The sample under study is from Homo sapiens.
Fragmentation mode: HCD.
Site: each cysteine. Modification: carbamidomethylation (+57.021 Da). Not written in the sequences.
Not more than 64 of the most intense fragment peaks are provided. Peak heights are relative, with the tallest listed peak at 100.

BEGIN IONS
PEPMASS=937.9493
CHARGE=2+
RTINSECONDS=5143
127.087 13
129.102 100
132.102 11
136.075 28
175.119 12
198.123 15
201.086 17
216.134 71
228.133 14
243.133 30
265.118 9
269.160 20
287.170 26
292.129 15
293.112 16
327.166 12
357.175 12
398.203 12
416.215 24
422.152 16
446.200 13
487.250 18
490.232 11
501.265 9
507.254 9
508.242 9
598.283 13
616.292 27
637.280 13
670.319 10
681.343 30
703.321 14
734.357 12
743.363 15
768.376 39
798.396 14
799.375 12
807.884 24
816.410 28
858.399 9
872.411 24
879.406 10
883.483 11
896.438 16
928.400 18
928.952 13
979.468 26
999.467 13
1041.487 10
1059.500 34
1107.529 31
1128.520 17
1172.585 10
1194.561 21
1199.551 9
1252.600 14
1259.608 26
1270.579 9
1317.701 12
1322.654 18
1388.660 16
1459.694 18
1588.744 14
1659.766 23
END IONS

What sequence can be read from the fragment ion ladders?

The precursor ion (m/z 937.9493, charge 2+) has a neutral mass of 1873.884 Da.

y series from the C-terminal end, starting value H2O + H+ (19.018):
y1 132.102: +113.084 = L/I
y(n) 681.343: +549.241 = an unresolved gap
y(n) 768.376: +87.033 = S
y(n) 896.438: +128.062 = Q
y(n) 1059.500: +163.062 = Y
y(n) 1172.585: +113.085 = L/I
y(n) 1259.608: +87.023 = S
y(n) 1388.660: +129.052 = E
y(n) 1459.694: +71.034 = A
y(n) 1588.744: +129.050 = E
y(n) 1659.766: +71.022 = A
From the last y ion to the intact peptide (MH+): 215.13 = possibly K + S (order not shown)

b fragments, read from the N-terminus, starting with one proton (1.007):
b2 216.134: +215.127 = possibly K + S (order not shown)
b3 287.170: +71.036 = A
b4 416.215: +129.045 = E
b5 487.250: +71.035 = A
b6 616.292: +129.042 = E
b7 703.321: +87.029 = S
b8 816.410: +113.089 = L/I
b9 979.468: +163.058 = Y
b10 1107.529: +128.061 = Q
b11 1194.561: +87.032 = S
b12 1322.654: +128.093 = K

Across the two ladders, b 1322.654 to the complement of y 132.102: 421.14 = an unresolved gap

Together the steps give {215.127}AEAESLYQSK{421.14}L, with each open stretch written as its mass. Mass does not tell L from I, so L stands for either.

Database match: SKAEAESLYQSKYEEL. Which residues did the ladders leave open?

SK accounts for the 215.127 gap (calc. 215.127).
YEE accounts for the 421.14 gap (calc. 421.149).
Its calculated mass is 1873.895 Da, and the precursor gives 1873.884.

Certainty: firm, 99%
Fragment assignments: 132.10 y1, 136.08 Y immonium, 198.12 b2-H2O, 201.09 internal AE, 216.13 b2, 243.13 y2-H2O, 265.12 internal YE-CO, 269.16 b3-H2O, 287.17 b3, 292.13 internal YQ, 293.11 internal YE, 398.20 b4-H2O, 416.22 b4, 422.15 internal YEE, 487.25 b5, 490.23 b9++, 507.25 internal YQSK, 508.24 internal SKYE, 598.28 b6-H2O, 616.29 b6, 681.34 y5, 703.32 b7, 734.36 b13-H2O++, 743.36 b13++, 768.38 y6, 798.40 b8-H2O, 799.38 b8-NH3, 807.88 b14++, 816.41 b8, 872.41 b15++, 879.41 y7-NH3, 896.44 y7, 928.95 precursor-H2O++, 979.47 b9, 1041.49 y8-H2O, 1059.50 y8, 1107.53 b10, 1172.59 y9, 1194.56 b11, 1259.61 y10, 1322.65 b12, 1388.66 y11, 1459.69 y12, 1588.74 y13, 1659.77 y14